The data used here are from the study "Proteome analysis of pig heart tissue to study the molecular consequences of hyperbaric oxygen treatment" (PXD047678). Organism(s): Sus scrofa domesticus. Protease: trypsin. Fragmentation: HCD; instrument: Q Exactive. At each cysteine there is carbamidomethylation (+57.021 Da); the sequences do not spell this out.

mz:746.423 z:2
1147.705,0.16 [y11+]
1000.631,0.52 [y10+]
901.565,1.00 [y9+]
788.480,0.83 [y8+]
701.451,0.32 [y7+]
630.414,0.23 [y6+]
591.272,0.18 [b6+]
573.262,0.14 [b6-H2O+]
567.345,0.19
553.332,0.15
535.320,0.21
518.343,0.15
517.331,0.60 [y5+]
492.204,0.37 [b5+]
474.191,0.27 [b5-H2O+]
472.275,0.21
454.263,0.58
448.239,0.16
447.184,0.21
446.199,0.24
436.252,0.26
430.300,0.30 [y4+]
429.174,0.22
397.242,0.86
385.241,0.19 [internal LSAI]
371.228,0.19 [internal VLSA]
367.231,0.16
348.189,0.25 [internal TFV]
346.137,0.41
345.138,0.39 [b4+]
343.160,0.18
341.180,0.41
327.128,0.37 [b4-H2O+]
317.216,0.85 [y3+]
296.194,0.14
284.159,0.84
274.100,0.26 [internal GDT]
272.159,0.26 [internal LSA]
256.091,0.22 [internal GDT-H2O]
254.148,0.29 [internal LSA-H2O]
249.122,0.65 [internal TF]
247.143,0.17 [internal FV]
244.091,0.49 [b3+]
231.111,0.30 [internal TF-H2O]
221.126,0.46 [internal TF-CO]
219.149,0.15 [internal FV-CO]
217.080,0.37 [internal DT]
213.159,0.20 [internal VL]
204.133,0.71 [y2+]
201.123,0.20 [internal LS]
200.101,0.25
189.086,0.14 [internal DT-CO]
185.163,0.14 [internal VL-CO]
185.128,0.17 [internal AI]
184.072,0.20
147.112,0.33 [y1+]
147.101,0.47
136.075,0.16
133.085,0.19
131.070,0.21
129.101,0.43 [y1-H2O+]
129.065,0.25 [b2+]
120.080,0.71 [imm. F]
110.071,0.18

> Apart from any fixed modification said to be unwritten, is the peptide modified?
No, none to report.

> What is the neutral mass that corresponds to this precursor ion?
Result 1490.831 Da; calc: (m/z − 1.00728) × 2.

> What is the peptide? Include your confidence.
AGDTFVLSAISILGK 99%

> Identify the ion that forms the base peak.
The peak at m/z 901.565 belongs to y9+, i.e. the last 9 residues (LSAISILGK), charge 1+.

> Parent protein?
Titin (A0A480SN35), residues 15167 to 15181 (other genes whose proteins hold it: 19).

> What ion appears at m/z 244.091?
The ion observed at m/z 244.091 is b3+. It represents the first 3 residues (AGD), charge 1+.

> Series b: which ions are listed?
b2, b3, b4, b5 and b6.